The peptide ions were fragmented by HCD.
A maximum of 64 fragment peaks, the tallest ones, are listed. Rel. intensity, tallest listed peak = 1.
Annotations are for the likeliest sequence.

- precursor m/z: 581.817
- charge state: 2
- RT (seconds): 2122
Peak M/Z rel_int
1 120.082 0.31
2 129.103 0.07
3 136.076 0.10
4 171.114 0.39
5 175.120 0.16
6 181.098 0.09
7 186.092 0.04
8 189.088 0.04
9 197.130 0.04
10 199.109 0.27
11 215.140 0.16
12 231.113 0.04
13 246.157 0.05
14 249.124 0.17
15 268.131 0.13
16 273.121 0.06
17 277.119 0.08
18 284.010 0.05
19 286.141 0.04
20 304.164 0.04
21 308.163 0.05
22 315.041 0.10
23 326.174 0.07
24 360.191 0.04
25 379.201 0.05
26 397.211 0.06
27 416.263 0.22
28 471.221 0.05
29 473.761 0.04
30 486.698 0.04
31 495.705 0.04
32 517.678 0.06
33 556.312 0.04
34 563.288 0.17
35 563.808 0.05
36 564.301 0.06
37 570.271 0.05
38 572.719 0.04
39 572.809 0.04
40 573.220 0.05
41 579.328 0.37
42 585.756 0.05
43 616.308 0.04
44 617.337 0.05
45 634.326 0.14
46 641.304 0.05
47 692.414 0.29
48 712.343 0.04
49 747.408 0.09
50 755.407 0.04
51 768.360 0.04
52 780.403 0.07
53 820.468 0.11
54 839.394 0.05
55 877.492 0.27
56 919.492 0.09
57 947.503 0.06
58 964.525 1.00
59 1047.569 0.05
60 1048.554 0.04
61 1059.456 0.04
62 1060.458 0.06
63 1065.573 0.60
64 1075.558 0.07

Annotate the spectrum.
  136.076 imm. Y
  171.114 a2
  175.120 y1
  181.098 b2-H2O
  189.088 int TS
  199.109 b2
  246.157 y2
  268.131 b3-H2O
  273.121 int SGQ
  286.141 b3
  416.263 y4
  471.221 b5
  473.761 y9-H2O 2+
  572.809 precursor-H2O 2+
  579.328 y5
  692.414 y6
  820.468 y7
  877.492 y8
  947.503 y9-NH3
  964.525 y9
  1047.569 y10-H2O
  1048.554 y10-NH3
  1065.573 y10

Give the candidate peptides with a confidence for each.
PTSGQLYGLAR (secure)

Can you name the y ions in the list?
y1, y2, y4, y5, y6, y7, y8, y9 and y10.

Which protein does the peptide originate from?
Nuclear pore membrane glycoprotein 210 (NUP210, Q8TEM1), residues 1262 to 1272.

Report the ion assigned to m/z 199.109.
m/z 199.109 is due to b2, that is, the first 2 residues (PT), charge 1+.